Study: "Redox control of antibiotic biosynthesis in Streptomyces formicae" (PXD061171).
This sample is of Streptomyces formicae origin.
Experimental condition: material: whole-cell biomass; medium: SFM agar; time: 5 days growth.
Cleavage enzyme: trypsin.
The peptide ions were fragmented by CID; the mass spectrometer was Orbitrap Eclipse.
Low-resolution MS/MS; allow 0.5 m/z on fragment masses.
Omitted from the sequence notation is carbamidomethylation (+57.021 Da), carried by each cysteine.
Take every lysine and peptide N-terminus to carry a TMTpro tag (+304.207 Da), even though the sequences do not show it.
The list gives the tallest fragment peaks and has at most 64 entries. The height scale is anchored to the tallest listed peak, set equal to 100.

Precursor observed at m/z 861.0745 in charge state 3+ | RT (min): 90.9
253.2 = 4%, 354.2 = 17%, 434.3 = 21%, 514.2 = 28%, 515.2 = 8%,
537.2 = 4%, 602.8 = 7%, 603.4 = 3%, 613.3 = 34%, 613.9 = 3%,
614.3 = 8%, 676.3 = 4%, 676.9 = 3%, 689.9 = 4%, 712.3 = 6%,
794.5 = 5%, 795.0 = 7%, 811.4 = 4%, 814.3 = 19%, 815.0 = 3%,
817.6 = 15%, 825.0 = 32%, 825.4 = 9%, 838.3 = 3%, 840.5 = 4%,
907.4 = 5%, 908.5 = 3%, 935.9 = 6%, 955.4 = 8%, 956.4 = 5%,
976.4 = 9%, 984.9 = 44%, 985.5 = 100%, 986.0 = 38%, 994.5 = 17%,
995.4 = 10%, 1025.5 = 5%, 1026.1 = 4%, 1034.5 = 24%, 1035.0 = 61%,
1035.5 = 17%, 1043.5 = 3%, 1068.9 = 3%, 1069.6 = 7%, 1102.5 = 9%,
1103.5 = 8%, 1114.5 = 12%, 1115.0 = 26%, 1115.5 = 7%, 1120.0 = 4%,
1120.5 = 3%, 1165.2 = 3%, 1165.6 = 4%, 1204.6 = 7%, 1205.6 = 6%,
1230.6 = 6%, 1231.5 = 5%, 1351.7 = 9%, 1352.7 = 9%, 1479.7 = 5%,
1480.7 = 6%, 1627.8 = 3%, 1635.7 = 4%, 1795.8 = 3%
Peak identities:
253.2  y2 +PH
354.2  y3 +T
514.2  y4 +C
613.3  y5 +V
712.3  y6 +V
840.5  y7 +Q
955.4  y8 +D
1102.5  y9 +F
1230.6  y10 +Q
794.5  y13++ +PLF
434.3  b1 +E
907.4  b5
994.5  b6 +S
1204.6  b8 +PL
1351.7  b9 +F
676.3  b9++
1479.7  b10 +Q
814.3  b11++ +F
985.5  b14++ +DQV
1034.5  b15++ +V
1114.5  b16++ +C
1165.2  b17++ +T
1025.5  b15-H2O++
515.2  y4 13C
956.4  y8 13C
995.4  b6 13C
1205.6  b8 13C
1231.5  y10 13C
1352.7  b9 13C
1480.7  b10 13C
ID: EPCTDSPLFQFDQVVCTPH
How sure: confident
Lower-ranked matches: none
PTMs: only the fixed ones; Elemental formula: C107[13C]7H170N26[15N]2O36S2; Calculated mass: 2580.1950 Da; Mass error: +2.6 ppm; Intensity explained: 52%; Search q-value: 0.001; Specificity: one end was not made by the enzyme